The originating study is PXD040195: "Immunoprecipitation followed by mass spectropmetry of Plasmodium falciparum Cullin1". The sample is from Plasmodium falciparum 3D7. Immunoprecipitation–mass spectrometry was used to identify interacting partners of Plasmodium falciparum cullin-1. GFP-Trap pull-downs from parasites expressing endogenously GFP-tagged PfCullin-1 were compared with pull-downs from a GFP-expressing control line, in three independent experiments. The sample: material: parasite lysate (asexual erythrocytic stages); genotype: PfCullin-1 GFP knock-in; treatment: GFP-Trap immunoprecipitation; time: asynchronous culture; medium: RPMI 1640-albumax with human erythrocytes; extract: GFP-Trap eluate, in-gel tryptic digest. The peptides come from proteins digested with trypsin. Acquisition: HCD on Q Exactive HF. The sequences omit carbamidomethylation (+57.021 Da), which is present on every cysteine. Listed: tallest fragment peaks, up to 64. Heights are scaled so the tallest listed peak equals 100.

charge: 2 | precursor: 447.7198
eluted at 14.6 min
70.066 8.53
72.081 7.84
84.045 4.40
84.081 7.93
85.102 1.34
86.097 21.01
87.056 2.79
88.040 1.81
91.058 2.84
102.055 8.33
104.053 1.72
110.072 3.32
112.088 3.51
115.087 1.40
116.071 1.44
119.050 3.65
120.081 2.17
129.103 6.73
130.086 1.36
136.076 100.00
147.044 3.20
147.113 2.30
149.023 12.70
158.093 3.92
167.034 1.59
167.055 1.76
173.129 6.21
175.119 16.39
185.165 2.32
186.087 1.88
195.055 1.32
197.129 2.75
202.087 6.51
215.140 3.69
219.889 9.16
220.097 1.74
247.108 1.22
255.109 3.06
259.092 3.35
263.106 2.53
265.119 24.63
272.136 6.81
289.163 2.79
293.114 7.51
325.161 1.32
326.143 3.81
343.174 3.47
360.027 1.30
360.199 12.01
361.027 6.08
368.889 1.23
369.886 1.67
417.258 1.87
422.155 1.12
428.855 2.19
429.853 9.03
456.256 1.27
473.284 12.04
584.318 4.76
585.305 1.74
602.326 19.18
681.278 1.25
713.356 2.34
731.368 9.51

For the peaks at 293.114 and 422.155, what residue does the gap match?
The observed gap, 129.041, agrees with the residue mass of glutamate (E), 129.043.

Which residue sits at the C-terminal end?
Residue: arginine (R).

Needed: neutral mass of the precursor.
893.425 Da, calculated as (m/z − 1.00728) × 2.

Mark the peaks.
175.119 (y1 +R), 289.163 (y2 +N), 360.199 (y3 +A), 473.284 (y4 +I), 602.326 (y5 +E), 731.368 (y6 +E), 293.114 (b2 +YE), 422.155 (b3 +E), 158.093 (y1-NH3), 272.136 (y2-NH3), 343.174 (y3-NH3), 456.256 (y4-NH3), 584.318 (y5-H2O), 585.305 (y5-NH3), 713.356 (y6-H2O), 265.119 (a2), 186.087 (internal AN), 259.092 (internal EE), 84.045 (Imm-E-H2O), 86.097 (Imm-L/I), 87.056 (Imm-N), 102.055 (Imm-E), 112.088 (Imm-R-NH3), 136.076 (Imm-Y)

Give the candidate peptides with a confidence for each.
YEEIANR
Match confidence: 99%

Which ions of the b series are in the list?
b2 and b3.

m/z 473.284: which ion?
Identity of m/z 473.284: y4 - the last 4 residues (IANR), charge 1+.